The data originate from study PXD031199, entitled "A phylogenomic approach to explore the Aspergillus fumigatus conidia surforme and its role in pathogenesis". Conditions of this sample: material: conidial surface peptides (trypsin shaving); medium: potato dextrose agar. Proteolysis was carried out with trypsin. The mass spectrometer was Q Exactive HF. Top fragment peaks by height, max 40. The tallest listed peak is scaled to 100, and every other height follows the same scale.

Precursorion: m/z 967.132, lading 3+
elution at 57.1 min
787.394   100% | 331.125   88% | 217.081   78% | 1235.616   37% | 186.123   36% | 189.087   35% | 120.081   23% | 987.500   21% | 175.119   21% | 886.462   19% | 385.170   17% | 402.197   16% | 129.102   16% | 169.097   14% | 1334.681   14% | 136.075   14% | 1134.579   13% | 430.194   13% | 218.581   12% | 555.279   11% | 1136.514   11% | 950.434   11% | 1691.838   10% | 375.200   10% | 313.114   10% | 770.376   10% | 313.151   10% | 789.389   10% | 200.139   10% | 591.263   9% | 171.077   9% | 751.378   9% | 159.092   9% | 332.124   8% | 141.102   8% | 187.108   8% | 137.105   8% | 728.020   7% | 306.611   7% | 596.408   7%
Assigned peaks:
m/z 120.081: immonium F
m/z 141.102: PA-28 internal
m/z 159.092: immonium W
m/z 169.097: PA internal
m/z 175.119: y1
m/z 187.108: VS internal
m/z 189.087: a2
m/z 217.081: b2
m/z 313.114: b3-18
m/z 313.151: PAGS internal
m/z 331.125: b3
m/z 375.200: y3
m/z 402.197: a4
m/z 430.194: b4
m/z 555.279: PAGSIE internal
m/z 770.376: y7-17
m/z 787.394: y7
m/z 886.462: y8
m/z 987.500: y9
m/z 1134.579: y10
m/z 1235.616: y11
m/z 1334.681: y12
m/z 1691.838: y15
Candidate: SENVPAGSIESHGNWVTFTVPVSQ(+0.98)AER
Reliability: fairly confident, 95%
PTMs: deamidation on Q24 | Formula: C126H191N35O44 | Share of listed intensity explained: 74% | Backbone bonds with an ion: 12 of 26 | Stretches of unproven order: S1-E2, P5-H12, G13-W15, P21-Q24, A25-E26